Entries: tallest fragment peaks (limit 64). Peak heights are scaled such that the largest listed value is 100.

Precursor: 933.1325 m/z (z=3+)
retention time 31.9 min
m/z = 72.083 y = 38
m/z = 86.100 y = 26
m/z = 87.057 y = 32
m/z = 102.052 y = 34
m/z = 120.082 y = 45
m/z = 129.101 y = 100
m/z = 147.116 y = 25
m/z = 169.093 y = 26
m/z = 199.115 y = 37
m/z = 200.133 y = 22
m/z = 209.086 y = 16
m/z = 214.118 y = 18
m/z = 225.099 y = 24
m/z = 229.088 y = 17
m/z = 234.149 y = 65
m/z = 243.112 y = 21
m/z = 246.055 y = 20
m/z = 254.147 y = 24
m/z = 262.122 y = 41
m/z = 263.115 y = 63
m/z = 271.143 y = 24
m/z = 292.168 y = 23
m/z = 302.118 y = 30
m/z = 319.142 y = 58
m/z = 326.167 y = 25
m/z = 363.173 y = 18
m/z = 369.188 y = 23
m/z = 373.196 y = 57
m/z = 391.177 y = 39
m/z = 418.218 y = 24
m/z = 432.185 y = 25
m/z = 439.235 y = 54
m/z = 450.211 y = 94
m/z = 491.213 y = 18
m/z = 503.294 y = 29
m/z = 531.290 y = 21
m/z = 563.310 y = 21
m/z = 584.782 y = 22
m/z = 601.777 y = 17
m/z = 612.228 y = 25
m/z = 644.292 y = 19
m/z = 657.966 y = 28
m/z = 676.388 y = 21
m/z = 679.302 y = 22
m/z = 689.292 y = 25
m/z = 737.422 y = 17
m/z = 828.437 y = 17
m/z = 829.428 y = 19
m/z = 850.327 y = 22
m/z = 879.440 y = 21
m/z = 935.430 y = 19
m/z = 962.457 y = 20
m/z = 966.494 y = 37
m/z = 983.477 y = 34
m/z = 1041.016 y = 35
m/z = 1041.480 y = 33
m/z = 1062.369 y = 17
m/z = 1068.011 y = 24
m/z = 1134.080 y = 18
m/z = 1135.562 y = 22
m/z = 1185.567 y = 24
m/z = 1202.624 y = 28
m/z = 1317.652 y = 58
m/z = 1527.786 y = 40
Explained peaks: 147.116 -> y1, 234.149 -> y2, 363.173 -> y3, 450.211 -> y4, 563.310 -> y5, 676.388 -> y6, 439.235 -> y8 2+, 1202.624 -> y11, 1317.652 -> y12, 1527.786 -> y14, 828.437 -> y15 2+, 983.477 -> y17 2+, 1041.016 -> y18 2+, 1134.080 -> y19 2+, 418.218 -> b4, 531.290 -> b5, 373.196 -> y7-H2O 2+, 1185.567 -> y11-NH3, 962.457 -> b8-NH3, 129.101 -> a2, 503.294 -> a5, 262.122 -> internal FN, 292.168 -> internal YK, 302.118 -> internal WD, 319.142 -> internal GFN, 72.083 -> immonium V, 86.100 -> immonium L/I, 87.057 -> immonium N, 120.082 -> immonium F
Match: VGFNLWDFYKPLDPNNNSLISESK (confidence 99%)
Calculated monoisotopic mass: 2796.3759 Da | Precursor error: -0.1 ppm | Bonds covered: 15 of 23 | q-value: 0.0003 | Protein: Uncharacterized protein LOC551661 (LOC551661, A0A7M7R7T4) | Species: Apis mellifera | Observed mass: 2796.376 Da

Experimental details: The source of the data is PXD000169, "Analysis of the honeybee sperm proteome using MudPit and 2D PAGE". This one is from Apis mellifera. Sample conditions: material: sperm; time: adult male, 2-3 weeks after emergence; method: MudPIT, strong cation exchange then C18, Agilent QTOF. The protease used was trypsin.